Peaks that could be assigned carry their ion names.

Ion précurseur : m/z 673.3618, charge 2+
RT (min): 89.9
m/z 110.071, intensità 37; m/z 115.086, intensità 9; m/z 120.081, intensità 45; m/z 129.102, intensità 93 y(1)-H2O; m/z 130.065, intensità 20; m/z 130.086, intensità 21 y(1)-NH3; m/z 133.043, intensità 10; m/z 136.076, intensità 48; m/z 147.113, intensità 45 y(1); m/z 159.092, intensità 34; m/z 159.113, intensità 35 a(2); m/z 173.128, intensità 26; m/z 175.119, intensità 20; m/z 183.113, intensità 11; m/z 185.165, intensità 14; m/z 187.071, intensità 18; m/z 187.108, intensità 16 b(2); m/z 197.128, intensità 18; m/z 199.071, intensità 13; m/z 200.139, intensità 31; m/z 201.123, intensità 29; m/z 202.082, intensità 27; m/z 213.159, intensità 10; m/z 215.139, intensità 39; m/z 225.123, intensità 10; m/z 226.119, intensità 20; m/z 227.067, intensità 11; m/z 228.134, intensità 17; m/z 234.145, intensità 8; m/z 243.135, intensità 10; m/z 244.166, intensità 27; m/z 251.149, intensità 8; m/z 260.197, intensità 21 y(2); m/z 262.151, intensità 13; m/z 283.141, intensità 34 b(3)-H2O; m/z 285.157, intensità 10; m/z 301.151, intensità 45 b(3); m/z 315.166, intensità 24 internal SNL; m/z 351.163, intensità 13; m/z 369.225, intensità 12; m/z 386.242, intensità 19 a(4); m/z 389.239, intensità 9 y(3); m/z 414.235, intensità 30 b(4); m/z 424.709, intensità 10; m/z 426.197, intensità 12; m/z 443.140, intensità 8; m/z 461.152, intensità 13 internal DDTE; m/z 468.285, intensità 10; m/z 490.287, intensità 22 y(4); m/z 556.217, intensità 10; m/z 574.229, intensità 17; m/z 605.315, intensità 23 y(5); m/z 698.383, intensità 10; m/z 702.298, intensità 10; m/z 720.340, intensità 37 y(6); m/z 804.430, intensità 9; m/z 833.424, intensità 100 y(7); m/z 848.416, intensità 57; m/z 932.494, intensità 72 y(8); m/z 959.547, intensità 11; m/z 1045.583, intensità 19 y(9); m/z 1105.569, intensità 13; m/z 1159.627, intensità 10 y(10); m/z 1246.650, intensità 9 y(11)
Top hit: VSNLVIDDTELK
Confidence in the match: 99%
Other contenders: nothing close
Chemical formula: C58H100N14O22
Calculated monoisotopic mass: 1344.7137 Da
Cleavages seen: 11 of 11
Protein match: Adenylyl cyclase-associated protein 1 (Cap1, P40124)
Location: 336-347
Organism: Mus musculus
Observed mass: 1344.709 Da
Specificity: one end was not made by the enzyme

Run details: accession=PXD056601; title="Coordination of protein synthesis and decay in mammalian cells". The sample comes from Mus musculus. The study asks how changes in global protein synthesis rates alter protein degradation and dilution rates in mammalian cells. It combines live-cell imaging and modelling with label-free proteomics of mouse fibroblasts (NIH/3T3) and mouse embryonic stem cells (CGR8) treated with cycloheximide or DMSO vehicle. Digest: trypsin. The peptide ions were fragmented by HCD; the mass spectrometer was Orbitrap Exploris 480.